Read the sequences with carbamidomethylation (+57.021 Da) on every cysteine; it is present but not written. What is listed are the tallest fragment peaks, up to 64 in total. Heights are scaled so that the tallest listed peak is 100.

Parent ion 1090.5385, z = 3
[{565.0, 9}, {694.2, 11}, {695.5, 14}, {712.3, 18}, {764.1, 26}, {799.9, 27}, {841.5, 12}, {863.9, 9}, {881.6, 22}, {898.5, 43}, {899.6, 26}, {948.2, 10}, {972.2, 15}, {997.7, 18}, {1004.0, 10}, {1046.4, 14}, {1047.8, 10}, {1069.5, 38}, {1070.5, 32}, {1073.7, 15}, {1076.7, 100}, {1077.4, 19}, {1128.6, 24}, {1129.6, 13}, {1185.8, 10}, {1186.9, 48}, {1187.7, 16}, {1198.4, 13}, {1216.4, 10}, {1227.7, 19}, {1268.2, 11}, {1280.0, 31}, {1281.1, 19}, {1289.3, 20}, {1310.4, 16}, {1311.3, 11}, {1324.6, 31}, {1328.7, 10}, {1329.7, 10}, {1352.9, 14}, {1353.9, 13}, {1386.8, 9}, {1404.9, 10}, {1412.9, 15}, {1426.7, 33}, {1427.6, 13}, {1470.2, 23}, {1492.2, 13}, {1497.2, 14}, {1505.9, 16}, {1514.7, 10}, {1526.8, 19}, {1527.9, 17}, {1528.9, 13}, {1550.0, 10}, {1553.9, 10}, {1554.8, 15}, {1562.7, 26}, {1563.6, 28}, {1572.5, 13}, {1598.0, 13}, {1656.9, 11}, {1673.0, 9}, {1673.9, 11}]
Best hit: unassigned
Measured neutral mass: 3268.594 Da

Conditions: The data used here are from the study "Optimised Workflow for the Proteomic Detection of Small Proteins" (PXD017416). organism=Bacillus subtilis subsp. subtilis str. 168. Cells sonicated; optional small-protein enrichment on 8.5 nm pore styrene-divinylbenzene resin; TCEP/iodoacetamide; digestion with trypsin, Lys-C or Arg-C (RapiGest in main experiment); C18 tips; nanoLC C18 20 cm; top20 CID on Orbitrap Elite or top10 HCD on Q Exactive. Sample details: strain: 168 trp+; material: cells; extract: Lys-C digest; method: LTQ Orbitrap Elite, CID. The protease used was trypsin. Ion dissociation was performed by CID. Expect fragment mass errors of up to 0.5 m/z.